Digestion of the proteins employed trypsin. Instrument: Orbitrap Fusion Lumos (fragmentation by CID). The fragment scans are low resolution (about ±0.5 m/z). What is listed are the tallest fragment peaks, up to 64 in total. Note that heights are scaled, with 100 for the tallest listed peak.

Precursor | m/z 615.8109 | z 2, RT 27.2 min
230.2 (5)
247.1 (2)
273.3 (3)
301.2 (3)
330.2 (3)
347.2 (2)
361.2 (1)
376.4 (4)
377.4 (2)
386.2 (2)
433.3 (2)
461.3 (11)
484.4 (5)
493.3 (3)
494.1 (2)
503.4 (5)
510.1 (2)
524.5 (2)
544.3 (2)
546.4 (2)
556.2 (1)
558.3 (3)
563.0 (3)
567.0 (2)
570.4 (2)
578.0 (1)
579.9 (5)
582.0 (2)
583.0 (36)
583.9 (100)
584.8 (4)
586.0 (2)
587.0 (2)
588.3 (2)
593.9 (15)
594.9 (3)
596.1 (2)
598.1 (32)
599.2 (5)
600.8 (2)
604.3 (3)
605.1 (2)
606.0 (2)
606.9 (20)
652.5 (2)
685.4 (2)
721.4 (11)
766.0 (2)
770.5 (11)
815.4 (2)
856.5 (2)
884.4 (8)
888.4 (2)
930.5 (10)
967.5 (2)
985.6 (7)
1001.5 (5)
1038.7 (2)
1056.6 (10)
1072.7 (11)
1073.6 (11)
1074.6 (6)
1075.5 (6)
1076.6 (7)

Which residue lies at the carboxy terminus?
The residue is arginine (R).

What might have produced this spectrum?
1. [TMT6plex]-AC[Carbamidomethyl]PYYTAR | 99%

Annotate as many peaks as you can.
273.3	a1
301.2	b1
330.2	y3-NH3
347.2	y3
433.3	a2
461.3	b2
493.3	y4-NH3
558.3	b3
606.9	precursor-H2O++
721.4	b4
770.5	y6
884.4	b5
930.5	y7
967.5	b6-H2O
985.6	b6
1056.6	b7